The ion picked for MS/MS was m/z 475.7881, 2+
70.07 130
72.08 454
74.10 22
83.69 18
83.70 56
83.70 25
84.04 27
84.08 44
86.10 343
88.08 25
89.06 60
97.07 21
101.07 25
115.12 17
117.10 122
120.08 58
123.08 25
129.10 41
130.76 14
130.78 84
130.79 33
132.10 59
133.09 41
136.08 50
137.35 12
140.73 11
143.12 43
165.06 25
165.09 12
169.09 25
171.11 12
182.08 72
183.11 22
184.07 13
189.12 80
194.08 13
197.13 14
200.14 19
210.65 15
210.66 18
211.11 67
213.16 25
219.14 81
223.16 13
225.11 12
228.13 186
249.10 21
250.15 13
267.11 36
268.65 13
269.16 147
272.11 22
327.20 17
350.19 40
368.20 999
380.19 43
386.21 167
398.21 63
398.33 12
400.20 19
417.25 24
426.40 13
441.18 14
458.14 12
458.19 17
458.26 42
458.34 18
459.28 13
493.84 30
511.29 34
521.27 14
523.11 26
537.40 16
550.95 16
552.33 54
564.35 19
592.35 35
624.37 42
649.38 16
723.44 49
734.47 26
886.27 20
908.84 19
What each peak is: 132.10 y1 +I; 269.16 y2 +H; 398.21 y3 +E; 511.29 y4 +I; 624.37 y5 +L; 723.44 y6 +V; 228.13 b2 +VQ; 327.20 b3 +V; 380.19 y3-H2O; 417.25 y7-H2O++; 211.11 b2-NH3; 200.14 a2; 72.08 imm. V; 84.04 imm. E-H2O; 86.10 imm. L/I; 101.07 imm. Q
Candidate peptides:
1. VQVLIEHI: 0.99
Mass error: +2.1 ppm
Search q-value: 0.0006
From protein: Clathrin heavy chain 1 (CLTC, Q00610)
Neutral mass: 949.562 Da
Order taken from the database: V1-Q2

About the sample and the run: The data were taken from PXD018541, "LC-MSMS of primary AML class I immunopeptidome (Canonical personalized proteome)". The analysed material came from Homo sapiens. Protease treatment was omitted before the peptides were measured. The experiment used Q Exactive HF as its mass spectrometer.